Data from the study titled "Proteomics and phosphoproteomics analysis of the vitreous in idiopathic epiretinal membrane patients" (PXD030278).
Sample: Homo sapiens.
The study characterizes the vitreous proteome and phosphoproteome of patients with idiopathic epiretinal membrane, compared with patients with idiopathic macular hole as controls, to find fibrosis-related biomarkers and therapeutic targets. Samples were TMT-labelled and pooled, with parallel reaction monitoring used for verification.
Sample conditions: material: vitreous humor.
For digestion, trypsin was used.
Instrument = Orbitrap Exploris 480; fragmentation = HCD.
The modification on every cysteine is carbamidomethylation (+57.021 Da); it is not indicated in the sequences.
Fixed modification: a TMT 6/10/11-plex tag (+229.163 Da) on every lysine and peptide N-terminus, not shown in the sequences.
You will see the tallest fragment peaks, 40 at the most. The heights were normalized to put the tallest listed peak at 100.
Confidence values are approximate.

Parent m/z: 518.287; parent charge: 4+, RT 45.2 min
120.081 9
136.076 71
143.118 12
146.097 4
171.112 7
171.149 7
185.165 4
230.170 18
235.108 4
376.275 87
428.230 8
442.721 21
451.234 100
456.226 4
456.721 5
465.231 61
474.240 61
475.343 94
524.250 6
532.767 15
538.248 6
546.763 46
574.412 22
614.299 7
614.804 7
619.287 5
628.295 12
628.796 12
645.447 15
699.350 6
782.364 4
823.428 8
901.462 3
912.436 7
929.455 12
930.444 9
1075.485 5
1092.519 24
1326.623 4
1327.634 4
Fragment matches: 376.275: y1 +K, 475.343: y2 +V, 574.412: y3 +V, 645.447: y4 +A, 474.240: b2 +ED, 699.350: b4 +PQ, 929.455: b6 +T(-h2o)F, 1092.519: b7 +Y, 1326.623: b9 +YA, 456.226: b2-H2O, 912.436: b6-NH3, 1075.485: b7-NH3, 901.462: a6, 143.118: internal AV-CO, 171.112: internal AV, 235.108: internal YA, 619.287: internal PQT(-h2o)FY, 120.081: imm F, 136.076: imm Y, 230.170: cleaved tag, 1327.634: b9 13C
Assignment: EDPQT(-h2o)FYYAVAVVK (confidence 85%)
Mods: dehydration on T5; Formula: C93[13C]8H150N18[15N]2O26; Calculated monoisotopic mass: 2069.1239 Da; Share of listed intensity explained: 58%; Protein match: Serotransferrin (TF, P02787); Protein's organism: Homo sapiens; Residues whose order the peaks leave open: E1-D2, P3-Q4, T5-F6, Y8-A9